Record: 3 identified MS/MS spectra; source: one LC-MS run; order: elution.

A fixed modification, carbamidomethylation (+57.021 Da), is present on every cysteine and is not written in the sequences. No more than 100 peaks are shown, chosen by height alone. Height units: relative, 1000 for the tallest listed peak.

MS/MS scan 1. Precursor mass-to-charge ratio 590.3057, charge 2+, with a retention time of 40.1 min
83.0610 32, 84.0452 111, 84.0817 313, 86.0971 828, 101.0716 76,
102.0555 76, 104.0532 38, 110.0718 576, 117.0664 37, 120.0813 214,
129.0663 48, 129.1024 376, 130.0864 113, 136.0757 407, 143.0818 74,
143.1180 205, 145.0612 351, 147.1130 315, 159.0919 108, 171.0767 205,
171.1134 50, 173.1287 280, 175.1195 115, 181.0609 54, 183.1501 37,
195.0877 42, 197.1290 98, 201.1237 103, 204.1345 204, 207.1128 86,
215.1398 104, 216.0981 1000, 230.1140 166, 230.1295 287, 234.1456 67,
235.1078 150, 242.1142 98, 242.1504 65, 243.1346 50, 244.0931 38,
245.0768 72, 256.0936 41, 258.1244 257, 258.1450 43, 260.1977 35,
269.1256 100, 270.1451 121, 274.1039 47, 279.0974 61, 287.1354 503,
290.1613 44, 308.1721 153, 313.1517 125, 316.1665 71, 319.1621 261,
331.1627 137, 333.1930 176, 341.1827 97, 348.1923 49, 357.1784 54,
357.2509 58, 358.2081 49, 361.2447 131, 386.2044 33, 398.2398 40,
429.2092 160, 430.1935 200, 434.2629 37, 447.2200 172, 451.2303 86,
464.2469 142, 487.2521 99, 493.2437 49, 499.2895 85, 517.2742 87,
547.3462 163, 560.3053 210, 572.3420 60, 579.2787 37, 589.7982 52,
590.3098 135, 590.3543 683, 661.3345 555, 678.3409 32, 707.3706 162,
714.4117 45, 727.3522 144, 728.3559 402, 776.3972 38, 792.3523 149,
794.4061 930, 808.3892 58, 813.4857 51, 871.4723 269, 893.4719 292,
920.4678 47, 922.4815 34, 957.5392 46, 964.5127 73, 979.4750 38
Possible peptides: {"SGAAVSFIQN(+0.98)GK": "99%"}
Modified residues: deamidation on N10
Calculated monoisotopic mass: 1178.5932 Da
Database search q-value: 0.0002
Neutral mass: 1178.597 Da
Matched peaks:
- y1, 147.1130
- y2, 204.1345
- y3, 319.1621
- y4, 447.2200
- y5, 560.3053
- y6, 707.3706
- y7, 794.4061
- y8, 893.4719
- y9, 964.5127
- b2, 145.0612
- b3, 216.0981
- b4, 287.1354
- b5, 386.2044
- y1-H2O, 129.1024
- y1-NH3, 130.0864
- y4-H2O, 429.2092
- y4-NH3, 430.1935
- y7-H2O, 776.3972
- b4-H2O, 269.1256
- a2, 117.0664
- a5, 358.2081
- AAV internal, 242.1504
- AVS internal, 258.1450
- SFI internal, 348.1923
- IQN(+0.98) internal, 357.1784
- Imm-Q-NH3, 84.0452
- Imm-K-NH3, 84.0817
- Imm-L/I, 86.0971
- Imm-Q, 101.0716
- Imm-F, 120.0813

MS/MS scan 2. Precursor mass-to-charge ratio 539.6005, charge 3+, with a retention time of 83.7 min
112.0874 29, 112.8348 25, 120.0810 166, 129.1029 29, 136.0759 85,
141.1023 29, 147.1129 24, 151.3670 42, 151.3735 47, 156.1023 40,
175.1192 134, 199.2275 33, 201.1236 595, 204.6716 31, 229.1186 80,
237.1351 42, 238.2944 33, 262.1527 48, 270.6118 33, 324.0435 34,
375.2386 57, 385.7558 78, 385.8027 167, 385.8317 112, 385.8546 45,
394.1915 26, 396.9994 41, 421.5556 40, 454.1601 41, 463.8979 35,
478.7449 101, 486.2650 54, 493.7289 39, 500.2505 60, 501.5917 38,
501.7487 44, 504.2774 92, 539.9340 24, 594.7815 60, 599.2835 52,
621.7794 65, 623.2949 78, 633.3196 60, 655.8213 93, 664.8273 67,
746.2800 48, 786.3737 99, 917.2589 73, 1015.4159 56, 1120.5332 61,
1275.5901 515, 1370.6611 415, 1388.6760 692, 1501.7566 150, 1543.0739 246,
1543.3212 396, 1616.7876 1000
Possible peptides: {"DILSYAIAVEELSR with a calcium ion in place of two protons (+37.947 Da); the site is not settled": "90%"}
Neutral mass: 1615.780 Da
Matched peaks:
- y1, 175.1192
- y2, 262.1527
- y3, 375.2386
- y4, 504.2774
- y10^2, 594.7815
- y11, 1275.5901
- y12, 1388.6760
- y13, 1501.7566
- b2, 229.1186
- y4-H2O, 486.2650
- y12-H2O, 1370.6611
- a2, 201.1236
- precursor, 1616.7876
- Imm-R-NH3, 112.0874
- Imm-Y, 136.0759

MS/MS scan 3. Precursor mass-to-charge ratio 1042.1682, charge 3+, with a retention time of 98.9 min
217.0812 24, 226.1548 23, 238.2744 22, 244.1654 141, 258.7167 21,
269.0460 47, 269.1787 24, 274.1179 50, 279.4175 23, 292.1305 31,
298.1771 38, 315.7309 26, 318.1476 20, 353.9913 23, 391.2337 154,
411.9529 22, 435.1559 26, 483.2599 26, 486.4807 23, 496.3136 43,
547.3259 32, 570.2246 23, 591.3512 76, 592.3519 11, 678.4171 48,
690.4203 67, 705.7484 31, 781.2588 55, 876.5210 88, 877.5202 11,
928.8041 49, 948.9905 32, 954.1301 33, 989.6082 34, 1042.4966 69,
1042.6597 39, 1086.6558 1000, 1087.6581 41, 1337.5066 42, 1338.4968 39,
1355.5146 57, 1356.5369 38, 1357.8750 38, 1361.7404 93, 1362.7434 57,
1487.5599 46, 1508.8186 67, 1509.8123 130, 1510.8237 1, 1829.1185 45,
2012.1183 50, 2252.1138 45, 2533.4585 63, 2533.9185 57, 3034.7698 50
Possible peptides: {"DNGDDTYSLASSEM(+15.99)IFGSMPLSVVSIFPK picked at isotope +1": "90%"}
Modified residues: oxidation on M14
Calculated monoisotopic mass: 3122.4464 Da
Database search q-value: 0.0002
Neutral mass: 3123.483 Da (M+1 peak)
Matched peaks:
- y2, 244.1654
- y3, 391.2337
- y5, 591.3512
- y6, 690.4203
- y8, 876.5210
- y9, 989.6082
- y10, 1086.6558
- y13, 1361.7404
- y14, 1508.8186
- b7, 781.2588
- b13, 1355.5146
- y2-H2O, 226.1548
- b13-H2O, 1337.5066
- DT internal, 217.0812
- FGS-H2O internal, 274.1179
- FGS internal, 292.1305
- PLS internal, 298.1771
- PLSVV internal, 496.3136
- y5 isotope, 592.3519
- y8 isotope, 877.5202
- y10 isotope, 1087.6581
- y13 isotope, 1362.7434
- y14 isotope, 1509.8123
- y14 2nd isotope, 1510.8237

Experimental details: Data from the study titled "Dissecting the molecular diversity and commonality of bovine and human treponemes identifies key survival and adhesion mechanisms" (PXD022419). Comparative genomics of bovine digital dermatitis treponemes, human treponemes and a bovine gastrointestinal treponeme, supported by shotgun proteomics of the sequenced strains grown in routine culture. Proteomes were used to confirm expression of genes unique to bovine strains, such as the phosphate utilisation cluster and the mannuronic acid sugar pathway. The sample: organism: Treponema phagedenis; material: cell pellet. The protease here was trypsin. Source instrument: Q Exactive.